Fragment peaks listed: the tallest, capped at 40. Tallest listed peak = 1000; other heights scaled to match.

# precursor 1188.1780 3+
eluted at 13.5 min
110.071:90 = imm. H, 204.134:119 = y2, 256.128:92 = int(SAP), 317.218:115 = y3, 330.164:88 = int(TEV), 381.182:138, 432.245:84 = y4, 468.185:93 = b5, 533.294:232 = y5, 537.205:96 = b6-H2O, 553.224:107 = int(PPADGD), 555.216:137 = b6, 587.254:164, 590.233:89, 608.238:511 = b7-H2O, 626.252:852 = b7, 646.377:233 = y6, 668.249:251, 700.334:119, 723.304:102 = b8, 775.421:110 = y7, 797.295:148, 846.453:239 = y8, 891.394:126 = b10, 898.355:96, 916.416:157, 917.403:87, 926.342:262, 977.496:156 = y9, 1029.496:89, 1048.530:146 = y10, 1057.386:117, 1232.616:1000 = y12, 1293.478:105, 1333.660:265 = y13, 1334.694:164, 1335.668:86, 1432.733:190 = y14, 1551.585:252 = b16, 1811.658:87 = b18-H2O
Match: GADHSSAPPADGDDEEMM(ox)ATEVTPSAMAELTDLGK
Confidence: 60%
Not ruled out: GADHSSAPPADGDDEEM(ox)MATEVTPSAMAELTDLGK (prob. 40%)

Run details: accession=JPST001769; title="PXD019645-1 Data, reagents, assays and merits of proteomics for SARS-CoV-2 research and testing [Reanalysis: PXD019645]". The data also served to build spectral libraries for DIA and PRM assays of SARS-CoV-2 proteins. Protease used: trypsin. Instrument: Orbitrap Fusion Lumos.